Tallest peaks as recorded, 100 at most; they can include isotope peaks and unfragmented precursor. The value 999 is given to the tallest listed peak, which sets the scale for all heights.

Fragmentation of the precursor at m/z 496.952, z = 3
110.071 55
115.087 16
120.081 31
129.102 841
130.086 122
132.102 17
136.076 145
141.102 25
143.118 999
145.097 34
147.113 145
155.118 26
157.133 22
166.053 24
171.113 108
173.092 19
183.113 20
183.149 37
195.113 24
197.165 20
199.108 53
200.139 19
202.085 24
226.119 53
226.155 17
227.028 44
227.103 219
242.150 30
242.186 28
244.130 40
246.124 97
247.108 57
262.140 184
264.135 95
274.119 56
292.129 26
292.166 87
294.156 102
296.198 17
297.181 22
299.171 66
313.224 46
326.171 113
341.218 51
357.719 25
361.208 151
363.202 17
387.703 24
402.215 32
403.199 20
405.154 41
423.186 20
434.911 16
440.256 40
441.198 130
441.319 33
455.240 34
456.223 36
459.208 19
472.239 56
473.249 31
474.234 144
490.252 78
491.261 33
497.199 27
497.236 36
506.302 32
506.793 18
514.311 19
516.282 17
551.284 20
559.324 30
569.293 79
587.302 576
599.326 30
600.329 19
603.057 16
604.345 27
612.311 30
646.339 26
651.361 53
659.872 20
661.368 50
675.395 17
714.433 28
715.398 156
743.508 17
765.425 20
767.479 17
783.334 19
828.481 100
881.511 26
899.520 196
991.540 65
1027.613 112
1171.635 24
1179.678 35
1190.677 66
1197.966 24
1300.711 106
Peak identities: 129.102 -> y1-H2O+ | 130.086 -> y1-NH3+ | 136.076 -> Y immonium | 143.118 -> a2+ | 147.113 -> y1+ | 171.113 -> b2+ | 199.108 -> PE-CO internal | 200.139 -> KA internal | 226.155 -> KP internal | 227.103 -> PE internal | 242.150 -> IQ internal | 242.186 -> LK internal | 244.130 -> y2-H2O+ | 262.140 -> y2+ | 264.135 -> QY-CO internal | 292.129 -> QY internal | 292.166 -> YK internal | 294.156 -> y5++ | 299.171 -> b3+ | 313.224 -> KAL internal | 326.171 -> PEV internal | 361.208 -> y3+ | 363.202 -> YKA internal | 441.198 -> PEVD internal | 441.319 -> KALK internal | 472.239 -> y4-H2O+ | 490.252 -> y4+ | 491.261 -> QYKA internal | 514.311 -> y9++ | 569.293 -> y5-H2O+ | 587.302 -> y5+ | 651.361 -> y11-NH3++ | 659.872 -> y11++ | 661.368 -> b6+ | 715.398 -> y6+ | 828.481 -> y7+ | 881.511 -> y8-H2O+ | 899.520 -> y8+ | 1027.613 -> y9+ | 1190.677 -> y10+
Putative peptide: GIQYKALKPEVDK [0.99]
Monoisotopic mass: 1487.8348 Da
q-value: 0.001
Source protein: Catenin alpha-1 (CTNNA1, P35221)
Location: 174-186
Precursor neutral mass: 1487.834 Da

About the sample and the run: The sample originates from Homo sapiens. Recorded for this sample: material: lung tumor tissue; clinical group: non-small cell lung carcinoma; extract: MHC class I immunoprecipitation (W6/32), eluted peptides. Digestion protocol: none (no protease). Source instrument: orbitrap.